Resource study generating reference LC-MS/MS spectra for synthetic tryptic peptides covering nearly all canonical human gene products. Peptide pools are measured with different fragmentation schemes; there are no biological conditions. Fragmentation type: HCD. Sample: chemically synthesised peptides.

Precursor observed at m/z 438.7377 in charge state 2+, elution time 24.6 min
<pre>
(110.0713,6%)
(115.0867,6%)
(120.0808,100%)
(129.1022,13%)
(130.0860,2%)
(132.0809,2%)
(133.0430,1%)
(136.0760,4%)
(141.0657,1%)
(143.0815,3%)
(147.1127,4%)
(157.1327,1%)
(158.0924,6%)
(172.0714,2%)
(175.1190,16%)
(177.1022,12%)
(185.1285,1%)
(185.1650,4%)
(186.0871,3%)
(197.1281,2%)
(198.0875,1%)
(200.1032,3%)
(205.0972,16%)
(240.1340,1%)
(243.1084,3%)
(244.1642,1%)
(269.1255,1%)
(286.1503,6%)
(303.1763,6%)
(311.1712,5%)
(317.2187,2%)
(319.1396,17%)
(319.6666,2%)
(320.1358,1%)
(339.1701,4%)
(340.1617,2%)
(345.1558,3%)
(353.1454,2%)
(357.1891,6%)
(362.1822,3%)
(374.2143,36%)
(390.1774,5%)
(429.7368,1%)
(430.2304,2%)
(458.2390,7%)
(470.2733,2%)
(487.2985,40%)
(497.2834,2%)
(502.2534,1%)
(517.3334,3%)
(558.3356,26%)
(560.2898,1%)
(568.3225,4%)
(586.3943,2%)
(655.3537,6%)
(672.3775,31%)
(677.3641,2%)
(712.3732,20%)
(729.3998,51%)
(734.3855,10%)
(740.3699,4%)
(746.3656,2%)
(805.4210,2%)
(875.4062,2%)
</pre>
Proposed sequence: FGNALAQR, 99%
Modifications: none; Formula: C38H61N13O11; Theoretical neutral mass: 875.4613 Da; Bonds covered: 7 of 7
Ions assigned:
120.08 → imm. F
157.13 → int(AL-CO)
158.09 → y1-NH3
172.07 → int(GN)
175.12 → y1
177.10 → a2
185.13 → int(AL)
186.09 → int(NA)
200.10 → int(AQ)
205.10 → b2
243.11 → int(GNA)
286.15 → y2-NH3
303.18 → y2
319.14 → b3
357.19 → y3-NH3
362.18 → a4
374.21 → y3
390.18 → b4
429.74 → precursor-H2O++
470.27 → y4-NH3
487.30 → y4
558.34 → y5
655.35 → y6-NH3
672.38 → y6
712.37 → y7-NH3
729.40 → y7